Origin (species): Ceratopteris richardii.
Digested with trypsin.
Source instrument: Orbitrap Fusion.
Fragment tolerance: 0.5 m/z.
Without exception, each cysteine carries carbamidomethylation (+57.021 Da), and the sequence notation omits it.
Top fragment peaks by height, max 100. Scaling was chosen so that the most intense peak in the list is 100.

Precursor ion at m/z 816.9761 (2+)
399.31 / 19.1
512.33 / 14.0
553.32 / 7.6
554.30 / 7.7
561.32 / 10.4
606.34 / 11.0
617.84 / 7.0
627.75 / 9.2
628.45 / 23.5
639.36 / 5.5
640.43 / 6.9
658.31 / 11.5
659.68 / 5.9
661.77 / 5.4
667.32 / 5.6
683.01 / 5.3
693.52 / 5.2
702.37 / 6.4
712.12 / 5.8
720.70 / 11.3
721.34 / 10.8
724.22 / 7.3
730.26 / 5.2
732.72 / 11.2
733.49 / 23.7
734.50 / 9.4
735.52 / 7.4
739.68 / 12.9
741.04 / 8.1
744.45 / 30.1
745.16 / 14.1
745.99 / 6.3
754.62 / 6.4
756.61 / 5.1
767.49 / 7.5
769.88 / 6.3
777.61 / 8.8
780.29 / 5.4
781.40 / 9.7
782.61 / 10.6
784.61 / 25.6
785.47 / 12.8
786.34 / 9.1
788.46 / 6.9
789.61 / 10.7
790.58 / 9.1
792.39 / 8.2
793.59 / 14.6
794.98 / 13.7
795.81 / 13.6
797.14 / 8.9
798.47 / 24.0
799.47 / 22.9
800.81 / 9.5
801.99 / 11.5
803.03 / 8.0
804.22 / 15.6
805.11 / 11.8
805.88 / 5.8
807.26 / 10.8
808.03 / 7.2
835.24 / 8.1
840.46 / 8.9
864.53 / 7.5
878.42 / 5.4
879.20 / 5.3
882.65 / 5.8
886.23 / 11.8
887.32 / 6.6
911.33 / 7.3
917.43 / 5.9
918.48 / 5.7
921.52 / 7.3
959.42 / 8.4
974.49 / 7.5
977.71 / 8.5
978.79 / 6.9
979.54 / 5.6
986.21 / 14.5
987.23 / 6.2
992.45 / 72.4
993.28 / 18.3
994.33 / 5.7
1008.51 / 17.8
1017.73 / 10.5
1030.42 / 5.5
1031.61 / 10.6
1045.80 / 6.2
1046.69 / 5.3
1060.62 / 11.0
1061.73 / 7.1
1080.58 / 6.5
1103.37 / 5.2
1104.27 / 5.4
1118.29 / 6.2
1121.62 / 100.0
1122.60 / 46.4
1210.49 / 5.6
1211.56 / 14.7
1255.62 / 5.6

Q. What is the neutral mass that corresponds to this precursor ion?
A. 1631.938 Da, from (m/z − 1.00728) × 2.

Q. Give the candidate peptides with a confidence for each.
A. ADIVIPIATVSGLHAR - almost certain

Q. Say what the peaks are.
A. 399.31 is b4, 512.33 is b5, 553.32 is y5, 640.43 is y6, 739.68 is y7, 793.59 is b8, 840.46 is y8, 1080.58 is b11, 1121.62 is y11, 1122.60 is y11 isotope

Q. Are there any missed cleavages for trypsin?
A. It has none.

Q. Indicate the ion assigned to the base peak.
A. mz=1121.62; ion=y11; description=the last 11 residues (PIATVSGLHAR), charge 1+

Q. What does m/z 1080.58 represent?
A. At m/z 1080.58 the ion is b11, which denotes the first 11 residues (ADIVIPIATVS), charge 1+.

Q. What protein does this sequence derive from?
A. FHA domain-containing protein (KP509_08G030800, A0A8T2UCX7), residues 114 to 129.